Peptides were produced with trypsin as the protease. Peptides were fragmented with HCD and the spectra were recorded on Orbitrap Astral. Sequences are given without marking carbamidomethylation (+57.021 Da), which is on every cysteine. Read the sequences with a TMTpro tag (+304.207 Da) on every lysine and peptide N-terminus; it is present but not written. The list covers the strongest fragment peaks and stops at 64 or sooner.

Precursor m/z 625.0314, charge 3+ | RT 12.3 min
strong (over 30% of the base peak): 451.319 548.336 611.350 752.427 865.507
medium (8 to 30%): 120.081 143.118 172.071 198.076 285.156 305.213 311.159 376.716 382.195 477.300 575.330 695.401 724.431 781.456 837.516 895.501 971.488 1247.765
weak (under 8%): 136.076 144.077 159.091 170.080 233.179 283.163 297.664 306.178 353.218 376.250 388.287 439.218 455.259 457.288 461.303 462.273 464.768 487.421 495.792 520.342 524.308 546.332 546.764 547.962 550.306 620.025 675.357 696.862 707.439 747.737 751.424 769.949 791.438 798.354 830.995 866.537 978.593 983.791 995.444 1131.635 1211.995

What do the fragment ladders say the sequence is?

A precursor at m/z 625.0314 with charge 3+ means a neutral mass of 1872.072 Da.

y series (read from the C-terminus; start 19.018, water plus a proton):
y1 451.319: +432.301 = K(+304.21)
y2 611.350: +160.031 = C(+57.02)
y3 724.431: +113.081 = L/I
y4 781.456: +57.025 = G
y5 895.501: +114.045 = N
Step from the last y ion to MH+: 977.58 = a gap, not read here

b series, N-terminal end first, starting from the mass of a proton (1.007):
b1 376.250: +375.243 = A with the terminal +304.21
b2 477.300: +101.050 = T
b3 548.336: +71.036 = A
b4 695.401: +147.065 = F
b5 752.427: +57.026 = G
b6 865.507: +113.080 = L/I
b7 978.593: +113.086 = L/I

Match = ATAFGILNGLCK, mass (calc.) = 1872.079 Da. The ladders do not distinguish L from I.

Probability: 99%
Fragment annotation:
ion	m/z
b5	752.43
y2	611.35
b6	865.51
b3	548.34
y1	451.32
Imm-F	120.08
b4	695.40
a6	837.52
int. NG	172.07
y5	895.50
int. LNG	285.16
y3	724.43
b2	477.30
tag ion	305.21
y4	781.46
y2^2	306.18
y2-17^2	297.66
a3	520.34
b7	978.59
b1	376.25
int. NG-28	144.08
b9-18	1131.64